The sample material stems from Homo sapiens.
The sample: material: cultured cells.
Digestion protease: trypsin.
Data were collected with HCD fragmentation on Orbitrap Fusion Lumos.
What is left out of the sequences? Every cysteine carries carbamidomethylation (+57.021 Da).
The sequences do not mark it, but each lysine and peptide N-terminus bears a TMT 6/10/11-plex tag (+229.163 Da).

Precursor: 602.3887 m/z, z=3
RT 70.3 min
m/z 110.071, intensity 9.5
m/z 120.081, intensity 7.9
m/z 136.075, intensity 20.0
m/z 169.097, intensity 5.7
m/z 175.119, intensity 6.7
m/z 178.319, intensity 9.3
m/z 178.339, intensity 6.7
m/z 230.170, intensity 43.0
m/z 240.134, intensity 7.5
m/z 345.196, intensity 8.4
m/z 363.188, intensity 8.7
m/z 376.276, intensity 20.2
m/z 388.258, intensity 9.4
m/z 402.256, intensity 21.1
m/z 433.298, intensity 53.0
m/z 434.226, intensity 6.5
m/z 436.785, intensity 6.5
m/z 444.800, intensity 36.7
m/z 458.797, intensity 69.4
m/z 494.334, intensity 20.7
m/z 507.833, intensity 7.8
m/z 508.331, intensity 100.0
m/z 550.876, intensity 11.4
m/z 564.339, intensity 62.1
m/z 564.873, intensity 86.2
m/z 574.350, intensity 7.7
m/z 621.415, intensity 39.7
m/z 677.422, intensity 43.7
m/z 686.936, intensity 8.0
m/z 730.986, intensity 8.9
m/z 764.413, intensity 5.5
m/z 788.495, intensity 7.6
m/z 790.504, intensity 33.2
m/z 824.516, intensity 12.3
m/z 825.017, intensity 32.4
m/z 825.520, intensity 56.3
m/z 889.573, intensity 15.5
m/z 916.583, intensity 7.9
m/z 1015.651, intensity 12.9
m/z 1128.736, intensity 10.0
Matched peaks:
  376.276 y1
  433.298 y2
  564.339 y3
  677.422 y4
  790.504 y5
  889.573 y6
  730.986 y9^2+
  345.196 b1
  402.256 b3^2+
  916.583 b4
  458.797 b4^2+
  1015.651 b5
  508.331 b5^2+
  1128.736 b6
  564.873 b6^2+
  621.415 b7^2+
  686.936 b8^2+
  230.170 whole tag
Shortlist:
  DKTLVLLMGK | almost certain
Elemental formula: C74[13C]12H152N15[15N]3O20S
Monoisotopic mass: 1804.1465 Da
Error: -1.2 ppm
Explained intensity: 68%
Cleavages seen: 8 of 9
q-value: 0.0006
From protein: Profilin-1 (PFN1, P07737)
Location: 107-116
Organism: Homo sapiens
Order not shown by the fragments: K2-T3